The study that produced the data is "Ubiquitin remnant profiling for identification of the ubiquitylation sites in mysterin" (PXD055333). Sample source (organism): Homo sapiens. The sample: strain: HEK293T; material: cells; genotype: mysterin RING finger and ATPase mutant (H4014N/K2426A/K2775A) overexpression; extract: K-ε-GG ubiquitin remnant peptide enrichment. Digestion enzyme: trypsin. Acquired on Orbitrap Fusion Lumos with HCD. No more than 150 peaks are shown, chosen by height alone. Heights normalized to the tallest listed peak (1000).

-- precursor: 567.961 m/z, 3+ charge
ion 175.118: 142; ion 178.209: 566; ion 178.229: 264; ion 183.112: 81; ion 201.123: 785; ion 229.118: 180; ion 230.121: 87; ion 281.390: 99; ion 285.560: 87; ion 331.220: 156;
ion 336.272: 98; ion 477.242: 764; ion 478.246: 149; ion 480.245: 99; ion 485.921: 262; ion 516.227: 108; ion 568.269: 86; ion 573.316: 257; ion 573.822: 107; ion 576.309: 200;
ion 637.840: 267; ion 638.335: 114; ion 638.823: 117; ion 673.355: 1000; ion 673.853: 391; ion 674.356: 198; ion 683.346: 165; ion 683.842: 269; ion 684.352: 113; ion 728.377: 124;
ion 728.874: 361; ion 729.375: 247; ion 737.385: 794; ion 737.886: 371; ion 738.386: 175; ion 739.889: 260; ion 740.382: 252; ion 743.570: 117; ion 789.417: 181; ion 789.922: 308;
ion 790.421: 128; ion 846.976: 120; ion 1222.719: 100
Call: DLQAEALC(+57.02)K(+114.04)LDRR (prob. 0.99)
Modified residues: carbamidomethylation on C8 and a diglycine remnant of ubiquitin on K9; Molecular formula: C69H120N24O24S; Calculated mass: 1700.8628 Da; Matched intensity: 52%; Backbone bonds with an ion: 6 of 12; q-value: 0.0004; From protein: BAG family molecular chaperone regulator 1 (BAG1, Q99933); Residues: 265-277; Species: Homo sapiens; Stretches of unproven order: D1-L2, A6-D11
Fragment ions: 175.118 y1 | 201.123 a2 | 229.118 b2 | 331.220 y2 | 573.316 y8++ | 573.822 y8++ iso1 | 637.840 y9++ | 673.355 y10++ | 673.853 y10++ iso1 | 674.356 y10++ iso2 | 728.377 y11-H2O++ | 728.874 y11-NH3++ | 729.375 y11-NH3++ iso1 | 737.385 y11++ | 737.886 y11++ iso1 | 738.386 y11++ iso2